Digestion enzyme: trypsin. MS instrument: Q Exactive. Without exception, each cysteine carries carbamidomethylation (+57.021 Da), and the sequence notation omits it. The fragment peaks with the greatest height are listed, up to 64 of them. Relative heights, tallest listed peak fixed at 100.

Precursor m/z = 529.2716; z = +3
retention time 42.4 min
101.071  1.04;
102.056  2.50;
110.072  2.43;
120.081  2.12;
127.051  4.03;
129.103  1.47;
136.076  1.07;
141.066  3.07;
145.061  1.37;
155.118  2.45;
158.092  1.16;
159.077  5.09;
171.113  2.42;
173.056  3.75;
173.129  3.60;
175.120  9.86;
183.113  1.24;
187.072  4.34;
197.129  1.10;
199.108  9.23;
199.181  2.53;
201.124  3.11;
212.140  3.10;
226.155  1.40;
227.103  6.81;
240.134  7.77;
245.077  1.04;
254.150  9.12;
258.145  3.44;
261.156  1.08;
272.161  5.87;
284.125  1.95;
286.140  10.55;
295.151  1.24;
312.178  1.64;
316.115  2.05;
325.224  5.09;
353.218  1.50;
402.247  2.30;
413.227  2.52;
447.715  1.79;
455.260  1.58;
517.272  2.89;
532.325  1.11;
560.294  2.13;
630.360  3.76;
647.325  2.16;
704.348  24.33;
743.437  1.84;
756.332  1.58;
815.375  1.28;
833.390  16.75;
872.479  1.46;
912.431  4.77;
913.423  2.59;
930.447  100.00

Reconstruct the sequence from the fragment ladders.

The precursor ion (m/z 529.2716, charge 3+) has a neutral mass of 1584.793 Da.

y ladder from the C-terminus, baseline water + proton = 19.018:
y1 175.120: +156.102 = R
y2 312.178: +137.058 = H
y3 413.227: +101.049 = T
y4 560.294: +147.067 = F
y5 647.325: +87.031 = S
y6 704.348: +57.023 = G
y7 833.390: +129.042 = E
y8 930.447: +97.057 = P
Interval from the last y ion to the full peptide (MH+): 655.35 = a gap, left open

b ions: N-terminus first, starting mass one proton (1.007):
b2 173.056: +172.049 = a gap that could be D + G
b3 286.140: +113.084 = L/I

Given the precursor mass, the b ion at 286.140 and the y ion at 930.447 break bonds that are 370.22 apart: a gap, left open

These steps get as far as [gap 172.049]L[gap 370.22]PEGSFTHR, leaving the gaps open. L stands for leucine or isoleucine, which have the same mass.

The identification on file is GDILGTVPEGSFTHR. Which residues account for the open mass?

The gap of 172.049 is GD, calculated 172.048.
The gap of 370.22 is LGTV, calculated 370.222.
Its calculated mass is 1584.790 Da, and the precursor gives 1584.793.

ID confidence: very high
Fragment assignments:
930.447 y8
704.348 y6
833.390 y7
286.140 b3
175.120 y1
199.108 internal PE-CO
254.150 internal LGT-H2O
227.103 internal PE
272.161 internal LGT
159.077 internal GT
912.431 y8-H2O
187.072 internal EG
173.056 b2
173.129 internal TV-CO
258.145 a3
201.124 internal TV
141.066 internal GT-H2O
913.423 y8-NH3
413.227 y3
102.056 imm. E
110.072 imm. H
171.113 internal LG
647.325 y5
560.294 y4
120.081 imm. F
284.125 internal PEG
312.178 y2
145.061 a2
815.375 y7-H2O
183.113 internal TV-H2O
295.151 y2-NH3
158.092 y1-NH3
197.129 internal VP